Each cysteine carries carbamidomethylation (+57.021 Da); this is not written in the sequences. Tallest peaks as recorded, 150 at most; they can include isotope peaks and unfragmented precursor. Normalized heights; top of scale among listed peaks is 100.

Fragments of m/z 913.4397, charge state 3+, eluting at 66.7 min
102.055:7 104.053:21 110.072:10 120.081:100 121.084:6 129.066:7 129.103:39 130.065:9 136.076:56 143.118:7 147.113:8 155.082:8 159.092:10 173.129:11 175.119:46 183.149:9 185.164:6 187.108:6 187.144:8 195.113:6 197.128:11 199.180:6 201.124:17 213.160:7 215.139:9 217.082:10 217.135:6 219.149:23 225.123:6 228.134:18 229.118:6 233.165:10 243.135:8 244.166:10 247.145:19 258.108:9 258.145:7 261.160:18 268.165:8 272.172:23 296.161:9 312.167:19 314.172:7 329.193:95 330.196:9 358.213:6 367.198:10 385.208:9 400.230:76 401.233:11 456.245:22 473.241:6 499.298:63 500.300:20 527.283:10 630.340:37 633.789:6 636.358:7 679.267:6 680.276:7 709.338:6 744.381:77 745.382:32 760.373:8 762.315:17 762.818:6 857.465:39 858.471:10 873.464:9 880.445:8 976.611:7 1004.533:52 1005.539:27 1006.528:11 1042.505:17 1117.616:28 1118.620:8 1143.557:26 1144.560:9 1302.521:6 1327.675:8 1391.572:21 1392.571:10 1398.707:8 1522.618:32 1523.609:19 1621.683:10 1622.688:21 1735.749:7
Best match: VFDTYSPHEDEAMVLFLNMVAPGR, probability 99%
Mods: none
Elemental formula: C123H184N30O37S2
Intensity explained: 68%
Bond coverage: 12 of 23
From protein: Protein O-linked-mannose beta-1,2-N-acetylglucosaminyltransferase 1 (POMGNT1, Q8WZA1)
Residues: 148-171
Precursor neutral mass: 2737.297 Da
Residues the ladder does not order: V1-F2, D3-A12, P22-G23
Fragment annotation:
immonium F: 120.081
y3+: 329.193
y7+: 744.381
y4+: 400.230
y5+: 499.298
immonium Y: 136.076
y9+: 1004.533
y1+: 175.119
y8+: 857.465
y6+: 630.340
b13+: 1522.618
y7+ iso1: 745.382
y10+: 1117.616
y9+ iso1: 1005.539
a2+: 219.149
immonium M: 104.053
b12+: 1391.572
y5+ iso1: 500.300
y3-NH3+: 312.167
b2+: 247.145
b13+ iso1: 1523.609
internal LF: 261.160
internal LN: 228.134
y4+ iso1: 401.233
b12+ iso1: 1392.571
y8+ iso1: 858.471
internal LF-CO: 233.165
b14+: 1621.683
internal DT: 217.082
immonium H: 110.072
y3+ iso1: 330.196
internal PG: 155.082
y10+ iso1: 1118.620
internal VAP: 268.165
internal VL: 213.160
immonium E: 102.055
internal PHEDEA: 679.267
b11-H2O+: 1302.521
internal VL-CO: 185.164
immonium F iso1: 121.084

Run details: Sample details: material: SDS-PAGE gel band of immunoprecipitate; treatment: immunoprecipitation with monoclonal antibody; extract: antibody pull-down, in-gel digest. Cleavage enzyme: trypsin. Fragmentation type: HCD.